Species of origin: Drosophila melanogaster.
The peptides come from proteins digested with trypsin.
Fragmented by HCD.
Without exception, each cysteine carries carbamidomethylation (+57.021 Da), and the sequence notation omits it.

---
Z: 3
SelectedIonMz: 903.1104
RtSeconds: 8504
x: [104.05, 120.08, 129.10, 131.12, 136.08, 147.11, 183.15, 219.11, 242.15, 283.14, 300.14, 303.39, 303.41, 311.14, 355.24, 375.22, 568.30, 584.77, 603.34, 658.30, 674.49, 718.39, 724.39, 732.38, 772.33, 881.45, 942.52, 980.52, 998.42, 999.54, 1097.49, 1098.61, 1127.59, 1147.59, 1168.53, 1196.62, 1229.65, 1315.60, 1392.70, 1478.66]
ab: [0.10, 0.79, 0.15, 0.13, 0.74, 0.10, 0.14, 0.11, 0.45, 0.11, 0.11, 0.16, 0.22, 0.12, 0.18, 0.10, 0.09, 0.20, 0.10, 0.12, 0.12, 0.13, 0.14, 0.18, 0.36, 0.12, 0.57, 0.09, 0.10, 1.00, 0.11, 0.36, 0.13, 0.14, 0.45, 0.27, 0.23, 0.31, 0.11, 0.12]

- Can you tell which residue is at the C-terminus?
  Lysine, i.e. K.

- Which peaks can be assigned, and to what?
  104.05 imm(M)
120.08 imm(F)
129.10 y(1)-H2O
136.08 imm(Y)
147.11 y(1)
219.11 AF internal
283.14 FY-CO internal
311.14 FY internal
375.22 y(3)
568.30 PIEEV internal
584.77 b(11)++
603.34 y(5)
658.30 b(12)++
732.38 y(6)
772.33 b(7)
942.52 y(8)
998.42 b(9)
999.54 y(9)
1097.49 b(10)
1098.61 y(10)
1168.53 b(11)
1229.65 y(11)
1315.60 b(12)
1392.70 y(12)
1478.66 b(13)

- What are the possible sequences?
  AGDYDHLPEVAFYMVGPIEEVVEK
Reliability: 0.99